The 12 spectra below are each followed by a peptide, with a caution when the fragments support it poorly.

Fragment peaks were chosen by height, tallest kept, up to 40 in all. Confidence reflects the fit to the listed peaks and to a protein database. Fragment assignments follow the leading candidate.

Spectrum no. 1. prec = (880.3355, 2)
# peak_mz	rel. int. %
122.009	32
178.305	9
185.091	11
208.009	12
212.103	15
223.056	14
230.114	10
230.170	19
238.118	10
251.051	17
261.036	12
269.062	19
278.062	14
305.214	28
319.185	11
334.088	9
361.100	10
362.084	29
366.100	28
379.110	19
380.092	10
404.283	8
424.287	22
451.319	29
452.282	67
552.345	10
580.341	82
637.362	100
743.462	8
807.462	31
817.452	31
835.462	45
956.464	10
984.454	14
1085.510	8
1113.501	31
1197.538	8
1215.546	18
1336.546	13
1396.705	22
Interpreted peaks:
269.062 y2
452.282 b1
580.341 b2
637.362 b3
835.462 b5
984.454 b6
1113.501 b7
251.051 y2-H2O
379.110 y3-H2O
380.092 y3-NH3
817.452 b5-H2O
424.287 a1
552.345 a2
807.462 a5
956.464 a6
1085.510 a7
212.103 internal-QT-H2O
230.114 internal-QT
278.062 internal-C[+45.9877]Q
305.214 whole tag
Possible identities:
- [+304.2071]-FQGPTC[+45.9877]ETC[+45.9877]QTC[+45.9877] (confidence 0.90)
Protein's organism: Mus musculus

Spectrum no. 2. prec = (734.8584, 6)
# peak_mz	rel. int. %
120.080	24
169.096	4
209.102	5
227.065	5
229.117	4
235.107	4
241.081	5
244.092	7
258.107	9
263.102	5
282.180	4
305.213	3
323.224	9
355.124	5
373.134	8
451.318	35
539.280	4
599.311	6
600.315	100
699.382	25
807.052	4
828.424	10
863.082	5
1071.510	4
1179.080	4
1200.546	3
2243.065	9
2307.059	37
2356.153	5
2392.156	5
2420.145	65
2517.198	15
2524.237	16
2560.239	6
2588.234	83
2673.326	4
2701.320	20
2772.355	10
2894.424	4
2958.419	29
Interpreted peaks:
600.315 y4
828.424 y6
2356.153 y16
305.213 whole tag
Possible identities:
- [+304.2071]-RAVDEIYVTC[+45.9877]ESDQSVVEC[+45.9877]K[+304.2071]EVLM[+15.9949]MLDYYVR as its M+2 isotope (confidence 0.25)
- [+304.2071]-RAVDEIYVTC[+45.9877]ESDQSVVEC[+45.9877]K[+304.2071]EVLMM[+15.9949]LDYYVR as its M+2 isotope (confidence 0.20)
- other (confidence 0.55)

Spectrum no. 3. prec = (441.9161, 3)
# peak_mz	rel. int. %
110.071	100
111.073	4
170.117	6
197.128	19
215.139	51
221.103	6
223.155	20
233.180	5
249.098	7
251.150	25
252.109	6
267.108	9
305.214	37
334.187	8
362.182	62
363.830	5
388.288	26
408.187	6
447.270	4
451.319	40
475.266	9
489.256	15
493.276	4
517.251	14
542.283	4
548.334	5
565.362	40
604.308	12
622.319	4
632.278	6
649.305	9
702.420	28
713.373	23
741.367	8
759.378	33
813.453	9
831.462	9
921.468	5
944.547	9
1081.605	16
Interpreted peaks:
451.319 y1
565.362 y2
702.420 y3
831.462 y4
944.547 y5
1081.605 y6
493.276 b4
622.319 b5
759.378 b6
548.334 y2-NH3
813.453 y4-H2O
362.182 b3-H2O
475.266 b4-H2O
604.308 b5-H2O
741.367 b6-H2O
215.139 a2
223.155 internal-IH-CO
249.098 internal-EH-H2O
251.150 internal-IH
252.109 internal-HN
267.108 internal-EH
517.251 internal-HLEH
110.071 imm. H
305.214 whole tag
111.073 imm. H isotope
Possible identities:
- EIHLEHNK[TMTpro] (confidence 0.99)
Modifications: a TMTpro tag on K8
Protein's organism: Mus musculus

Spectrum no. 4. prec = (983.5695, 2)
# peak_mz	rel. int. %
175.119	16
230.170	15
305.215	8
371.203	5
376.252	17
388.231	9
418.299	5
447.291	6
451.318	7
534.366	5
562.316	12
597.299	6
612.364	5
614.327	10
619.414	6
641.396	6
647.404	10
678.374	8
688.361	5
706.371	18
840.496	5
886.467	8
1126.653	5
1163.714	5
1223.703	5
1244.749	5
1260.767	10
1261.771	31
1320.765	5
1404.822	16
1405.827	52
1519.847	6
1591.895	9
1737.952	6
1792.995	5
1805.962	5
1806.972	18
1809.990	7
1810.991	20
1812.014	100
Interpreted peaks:
175.119 y1
388.231 y3
614.327 y5
840.496 y7
1163.714 y10
1260.767 y11
1404.822 y13
1519.847 y14
376.252 b1
447.291 b2
562.316 b3
706.371 b5
1126.653 b9
371.203 y3-NH3
597.299 y5-NH3
688.361 b5-H2O
678.374 a5
534.366 internal-PPLLL
305.215 whole tag
Possible identities:
- [TMTpro]-AADGSPPLLLLPENVR (confidence 0.99)
Modifications: a TMTpro tag on the N-terminus
Protein's organism: Mus musculus

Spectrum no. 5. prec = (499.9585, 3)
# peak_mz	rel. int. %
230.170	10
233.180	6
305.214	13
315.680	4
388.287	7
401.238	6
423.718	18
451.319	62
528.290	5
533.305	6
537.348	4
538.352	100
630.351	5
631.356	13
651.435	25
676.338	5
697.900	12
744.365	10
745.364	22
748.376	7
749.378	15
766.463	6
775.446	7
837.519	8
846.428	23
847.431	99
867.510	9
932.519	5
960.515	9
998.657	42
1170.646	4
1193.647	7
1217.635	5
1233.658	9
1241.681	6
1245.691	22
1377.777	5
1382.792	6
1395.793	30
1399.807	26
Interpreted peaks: none made
Possible identities: unassigned

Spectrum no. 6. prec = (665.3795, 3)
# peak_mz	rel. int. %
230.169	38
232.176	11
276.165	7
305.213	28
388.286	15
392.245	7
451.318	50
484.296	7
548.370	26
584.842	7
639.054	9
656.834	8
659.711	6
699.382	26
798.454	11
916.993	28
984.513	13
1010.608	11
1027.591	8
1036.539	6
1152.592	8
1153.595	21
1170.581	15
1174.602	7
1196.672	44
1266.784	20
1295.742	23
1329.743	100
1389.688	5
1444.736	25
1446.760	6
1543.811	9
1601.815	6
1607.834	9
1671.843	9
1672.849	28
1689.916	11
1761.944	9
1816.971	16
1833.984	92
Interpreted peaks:
451.318 y1
699.382 y3
798.454 y4
984.513 y6
1170.581 y8
392.245 b1
1010.608 b4
1196.672 b6
1295.742 b7
1444.736 b8
1543.811 b9
305.213 whole tag
Possible identities:
- [+304.2071]-SK[+304.2071]GEGEVC[+45.9877]VK[+304.2071] (confidence 0.90)
Protein's organism: Mus musculus

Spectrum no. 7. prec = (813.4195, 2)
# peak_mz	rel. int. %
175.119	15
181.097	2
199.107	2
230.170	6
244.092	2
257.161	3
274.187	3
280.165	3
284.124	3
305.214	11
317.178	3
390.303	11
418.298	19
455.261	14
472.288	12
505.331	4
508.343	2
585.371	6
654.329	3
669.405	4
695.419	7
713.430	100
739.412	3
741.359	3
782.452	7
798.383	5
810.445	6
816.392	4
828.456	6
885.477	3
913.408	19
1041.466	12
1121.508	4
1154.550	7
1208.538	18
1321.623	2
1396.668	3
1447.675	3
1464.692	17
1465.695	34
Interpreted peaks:
175.119 y1
274.187 y2
472.288 y4
585.371 y5
713.430 y6
828.456 y7
885.477 y8
1121.508 y10
1208.538 y11
418.298 b1
505.331 b2
654.329 b3
741.359 b4
798.383 b5
913.408 b6
1041.466 b7
1154.550 b8
257.161 y2-NH3
455.261 y4-NH3
695.419 y6-H2O
810.445 y7-H2O
390.303 a1
181.097 internal-PT-H2O
199.107 internal-PT
244.092 internal-N[+0.9840]Q
305.214 whole tag
Possible identities:
- [+304.2071]-ISC[+45.9877]SGN[+0.9840]QLPTVR (confidence 0.90)
Protein's organism: Mus musculus

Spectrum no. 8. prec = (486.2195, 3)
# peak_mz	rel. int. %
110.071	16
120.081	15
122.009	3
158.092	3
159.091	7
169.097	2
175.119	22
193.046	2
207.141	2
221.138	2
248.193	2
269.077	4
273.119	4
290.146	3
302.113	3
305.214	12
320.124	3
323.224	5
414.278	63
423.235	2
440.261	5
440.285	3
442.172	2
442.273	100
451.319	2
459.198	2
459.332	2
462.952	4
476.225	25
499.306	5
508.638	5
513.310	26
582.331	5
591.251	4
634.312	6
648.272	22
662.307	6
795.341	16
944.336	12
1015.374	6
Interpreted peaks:
175.119 y1
290.146 y2
476.225 y3
591.251 y4
648.272 y5
795.341 y6
944.336 y7
1015.374 y8
442.273 b1
513.310 b2
662.307 b3
158.092 y1-NH3
273.119 y2-NH3
459.198 y3-NH3
414.278 a1
634.312 a3
302.113 internal-DW
320.124 internal-FGD
110.071 imm. H
120.081 imm. F
159.091 imm. W
305.214 whole tag
Possible identities:
- [+304.2071]-HAC[+45.9877]FGDWDR (confidence 0.90)
Protein's organism: Mus musculus

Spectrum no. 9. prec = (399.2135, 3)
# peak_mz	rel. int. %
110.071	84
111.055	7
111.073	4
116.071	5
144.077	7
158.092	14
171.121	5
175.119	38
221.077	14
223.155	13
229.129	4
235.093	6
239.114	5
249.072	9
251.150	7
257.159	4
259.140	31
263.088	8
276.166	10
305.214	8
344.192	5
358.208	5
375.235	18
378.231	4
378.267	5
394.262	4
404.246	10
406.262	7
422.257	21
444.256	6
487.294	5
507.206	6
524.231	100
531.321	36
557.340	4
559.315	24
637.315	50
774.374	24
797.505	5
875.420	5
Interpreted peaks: none made
Possible identities: unassigned

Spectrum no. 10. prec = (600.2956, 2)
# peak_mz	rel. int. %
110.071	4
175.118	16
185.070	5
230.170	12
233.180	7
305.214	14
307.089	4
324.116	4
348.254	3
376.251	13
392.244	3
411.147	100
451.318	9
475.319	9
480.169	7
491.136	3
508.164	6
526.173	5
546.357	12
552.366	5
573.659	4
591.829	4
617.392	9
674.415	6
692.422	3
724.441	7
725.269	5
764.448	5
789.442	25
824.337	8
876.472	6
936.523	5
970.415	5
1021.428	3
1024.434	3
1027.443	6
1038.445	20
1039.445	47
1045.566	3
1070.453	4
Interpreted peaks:
175.118 y1
324.116 y2
411.147 y3
526.173 y4
725.269 y7
824.337 y8
376.251 b1
475.319 b2
546.357 b3
617.392 b4
674.415 b5
789.442 b6
876.472 b7
307.089 y2-NH3
508.164 y4-H2O
348.254 a1
305.214 whole tag
Possible identities:
- [+304.2071]-AVAAGN[+0.9840]SC[+45.9877]R (confidence 0.90)

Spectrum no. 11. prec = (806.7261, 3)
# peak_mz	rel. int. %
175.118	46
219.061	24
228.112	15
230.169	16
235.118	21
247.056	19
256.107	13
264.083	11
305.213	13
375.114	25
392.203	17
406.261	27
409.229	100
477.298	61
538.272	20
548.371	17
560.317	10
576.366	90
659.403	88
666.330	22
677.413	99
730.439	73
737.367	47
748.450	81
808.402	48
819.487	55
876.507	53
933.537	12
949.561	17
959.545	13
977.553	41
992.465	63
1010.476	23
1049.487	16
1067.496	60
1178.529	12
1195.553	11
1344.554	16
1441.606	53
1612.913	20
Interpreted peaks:
175.118 y1
409.229 y3
538.272 y4
666.330 y5
737.367 y6
808.402 y7
1010.476 y8
1067.496 y9
1195.553 y10
1344.554 y11
1441.606 y12
406.261 b1
477.298 b2
576.366 b3
677.413 b4
748.450 b5
819.487 b6
876.507 b7
977.553 b8
392.203 y3-NH3
992.465 y8-H2O
1049.487 y9-H2O
1178.529 y10-NH3
659.403 b4-H2O
730.439 b5-H2O
959.545 b8-H2O
548.371 a3
949.561 a8
219.061 internal-PC[+45.9877]-CO
235.118 internal-PH
247.056 internal-PC[+45.9877]
375.114 internal-PC[+45.9877]Q
305.213 whole tag
Possible identities:
- [+304.2071]-TAVTAAGTPC[+45.9877]QGW[+15.9949]AAQEPHR (confidence 0.40)
- other (confidence 0.60)

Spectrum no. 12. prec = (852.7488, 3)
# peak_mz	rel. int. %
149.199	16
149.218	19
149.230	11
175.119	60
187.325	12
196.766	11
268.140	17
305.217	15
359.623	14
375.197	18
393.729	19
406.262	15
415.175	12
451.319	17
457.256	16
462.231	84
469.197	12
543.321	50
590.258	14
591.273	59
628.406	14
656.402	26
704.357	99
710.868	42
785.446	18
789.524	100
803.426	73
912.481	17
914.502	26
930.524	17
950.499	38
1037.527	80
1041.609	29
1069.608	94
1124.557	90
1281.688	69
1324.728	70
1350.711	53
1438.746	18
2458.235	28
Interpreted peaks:
175.119 y1
375.197 y3
462.231 y4
591.273 y5
704.357 y6
803.426 y7
950.499 y8
1037.527 y9
1124.557 y10
406.262 b1
543.321 b2
656.402 b3
785.446 b4
457.256 b5^2+
1069.608 b6
1281.688 b8
628.406 a3
1041.609 a6
305.217 whole tag
Possible identities:
- [+304.2071]-THIEQRPDC[+45.9877]SSFVIESAER as its M+2 isotope (confidence 0.90)
Protein's organism: Mus musculus

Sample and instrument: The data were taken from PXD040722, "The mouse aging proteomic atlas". The biological source of the sample is Mus musculus. Digested with trypsin. The measurements were made on Orbitrap Fusion Lumos.